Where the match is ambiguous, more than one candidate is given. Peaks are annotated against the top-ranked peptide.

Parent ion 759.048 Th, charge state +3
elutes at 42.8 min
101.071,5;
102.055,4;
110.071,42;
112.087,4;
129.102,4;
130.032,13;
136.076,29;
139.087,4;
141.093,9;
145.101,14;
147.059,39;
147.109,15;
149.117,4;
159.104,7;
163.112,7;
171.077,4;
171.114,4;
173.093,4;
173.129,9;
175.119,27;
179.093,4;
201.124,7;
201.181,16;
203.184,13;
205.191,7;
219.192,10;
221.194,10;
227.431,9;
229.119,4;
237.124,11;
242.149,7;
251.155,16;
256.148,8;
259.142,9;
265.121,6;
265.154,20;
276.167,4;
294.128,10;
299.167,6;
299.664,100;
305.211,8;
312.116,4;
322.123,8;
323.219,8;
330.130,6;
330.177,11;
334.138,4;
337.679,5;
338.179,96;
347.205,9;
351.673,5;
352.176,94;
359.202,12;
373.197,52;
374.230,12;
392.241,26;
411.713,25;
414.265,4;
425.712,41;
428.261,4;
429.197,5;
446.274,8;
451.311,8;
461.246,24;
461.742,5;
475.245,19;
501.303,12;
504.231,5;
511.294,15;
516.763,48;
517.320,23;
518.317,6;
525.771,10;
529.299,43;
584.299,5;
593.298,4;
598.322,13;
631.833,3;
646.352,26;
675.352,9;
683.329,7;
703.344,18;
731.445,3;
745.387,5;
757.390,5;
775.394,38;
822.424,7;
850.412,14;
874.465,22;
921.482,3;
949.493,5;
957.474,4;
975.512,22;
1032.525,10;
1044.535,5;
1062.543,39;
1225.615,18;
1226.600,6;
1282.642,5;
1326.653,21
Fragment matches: 175.119 y1 | 276.167 y2 | 347.205 y3 | 446.274 y4 | 646.352 y6 | 775.394 y7 | 874.465 y8 | 975.512 y9 | 1062.543 y10 | 1225.615 y11 | 1326.653 y12 | 392.241 b1 | 529.299 b2 | 265.154 b2^2+ | 703.344 b3 | 352.176 b3^2+ | 850.412 b4 | 425.712 b4^2+ | 949.493 b5 | 475.245 b5^2+ | 525.771 b6^2+ | 259.142 y2-NH3 | 330.177 y3-NH3 | 428.261 y4-H2O | 757.390 y7-H2O | 1044.535 y10-H2O | 511.294 b2-H2O | 256.148 b2-H2O^2+ | 1032.525 b6-H2O | 516.763 b6-H2O^2+ | 1282.642 b8-H2O | 501.303 a2 | 675.352 a3 | 822.424 a4 | 171.114 AV internal | 173.093 AT internal | 173.129 VT-CO internal | 201.124 VT internal | 229.119 VE internal | 242.149 AVA internal | 294.128 C[Propionamide]F-CO internal | 322.123 C[Propionamide]F internal | 330.130 EEA internal | 429.197 VEEA internal | 102.055 Imm-E | 110.071 Imm-H | 112.087 Imm-R-NH3 | 136.076 Imm-Y | 305.211 tag ion
Peptide matches:
- [iTRAQ8plex]-SHC[Propionamide]FVTYSTVEEAVATR - 0.90
Share of listed intensity explained: 55%
Bonds covered: 15 of 16
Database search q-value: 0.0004
Protein match: Apoptotic chromatin condensation inducer in the nucleus (ACIN1, A0A8C2R156)
Observed mass: 2274.122 Da
Residues whose order the peaks leave open: E12-A13

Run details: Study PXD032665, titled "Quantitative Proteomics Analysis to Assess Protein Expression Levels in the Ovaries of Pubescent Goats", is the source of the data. Species of origin: Capra hircus. Sample details: strain: Anhui white goat; material: ovary; itraq mix: prepubertal and pubertal ovaries. Digested with trypsin. Instrument of acquisition: Q Exactive HF.